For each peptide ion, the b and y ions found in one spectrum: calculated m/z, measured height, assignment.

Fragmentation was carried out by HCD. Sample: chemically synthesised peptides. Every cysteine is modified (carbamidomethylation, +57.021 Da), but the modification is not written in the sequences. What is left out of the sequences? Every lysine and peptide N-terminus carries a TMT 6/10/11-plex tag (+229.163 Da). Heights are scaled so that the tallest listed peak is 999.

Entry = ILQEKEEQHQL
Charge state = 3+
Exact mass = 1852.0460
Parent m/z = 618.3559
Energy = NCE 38
   mass/charge       Relative          label
       132.102             40             y1
       260.160             90             y2
       343.254            170             b1
       397.219            120             y3
       456.338            120             b2
       535.852            200           b5++
       584.397             60             b3
       600.374            280           b6++
       664.895            689           b7++
       713.440             40             b4
       728.924            999           b8++
       755.907             10          y10++
       797.454            150           b9++
      1328.783             10             b7

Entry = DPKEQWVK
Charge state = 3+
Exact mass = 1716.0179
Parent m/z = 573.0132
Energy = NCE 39
   mass/charge       Relative          label
       345.197            999             b1
       376.276            440             y1
       400.258             50           b3++
       442.250             10             b2
       464.779            200           b4++
       475.344            260             y2
       528.808            230           b5++
       621.848            150           b6++
       638.395             30           y6++
       661.423            160             y3
       671.382             90           b7++
       686.921            929           y7++
       789.482             80             y4
       918.525             60             y5
       928.550             10             b4
      1056.609             20             b5

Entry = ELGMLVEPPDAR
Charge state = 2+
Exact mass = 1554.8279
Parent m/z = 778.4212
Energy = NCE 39
   mass/charge       Relative          label
       175.119            170             y1
       246.156            999             y2
       359.213            280             b1
       361.183             40             y3
       458.236             20             y4
       472.297            130             b2
       529.318            170             b3
       555.289            589             y5
       660.359            290             b4
       684.331             20             y6
       773.443            340             b5
       783.400             30             y7
       872.511            230             b6
       896.484             40             y8
      1001.554            290             b7
      1027.524             20             y9
      1084.546             60            y10
      1098.607             10             b8
      1197.630             60            y11
      1310.686             40            b10

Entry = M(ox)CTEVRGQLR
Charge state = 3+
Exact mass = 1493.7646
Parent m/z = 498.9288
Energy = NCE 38
   mass/charge       Relative          label
       175.119            200             y1
       288.203             20             y2
       315.196             10           y5++
       364.730            999           y6++
       377.206             30             b1
       429.251             50           y7++
       473.283            180             y4
       479.775             70           y8++
       537.236             10             b2
       559.790             80           y9++
       604.292             30           b8++
       660.834             10           b9++
       767.327             40             b4

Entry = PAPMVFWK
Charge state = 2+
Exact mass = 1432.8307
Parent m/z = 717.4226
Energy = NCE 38
   mass/charge       Relative          label
       327.223             60             b1
       376.276            500             y1
       398.260            999             b2
       495.313             30             b3
       518.796             20           y6++
       554.315             10           y7++
       562.355            509             y2
       626.353            260             b4
       709.423            470             y3
       725.422            310             b5
       808.492            170             y4
       872.490            200             b6
       939.532             50             y5
      1036.585            549             y6
      1058.569             50             b7
      1107.622             80             y7

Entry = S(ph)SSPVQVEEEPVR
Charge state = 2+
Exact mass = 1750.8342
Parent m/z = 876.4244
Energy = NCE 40
   mass/charge       Relative          label
       175.119            659             y1
       274.187             30             y2
       371.240            999             y3
       397.169            130             b1
       500.283            400             y4
       571.233             70             b3
       629.325            300             y5
       758.368            110             y6
       767.354             90             b5
       857.436            130             y7
       895.412             50             b6
       985.495             80             y8
       994.481             10             b7
      1084.563             40             y9
      1181.616            290            y10
      1268.648             90            y11
      1355.680            120            y12

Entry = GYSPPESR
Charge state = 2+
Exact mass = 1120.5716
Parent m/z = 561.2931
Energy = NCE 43
   mass/charge       Relative          label
       175.119            410             y1
       262.151            999             y2
       287.192            210             b1
       391.194             20             y3
       450.255            320             b2
       488.246             50             y4
       537.287            969             b3
       585.299            240             y5
       634.340             20             b4
       672.331             90             y6
       835.394             50             y7
       860.435            180             b6

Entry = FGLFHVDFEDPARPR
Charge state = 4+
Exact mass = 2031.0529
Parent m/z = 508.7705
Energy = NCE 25
   mass/charge       Relative          label
       272.172             10             y2
       298.685            999           y5++
       356.198             40           y6++
       416.239            220           b5++
       446.890             90         y11+++
       465.774             70           b6++
       494.254             80           y8++
       495.913             10         y12+++
       523.287             80           b7++
       547.344             70             b3
       551.767            230           y9++
       596.363             20             y5
       596.821             30           b8++
       601.302            260          y10++
       661.343             50           b9++
       669.831             50          y11++
       694.413            200             b4
       718.856            509          b10++
       831.471             20             b5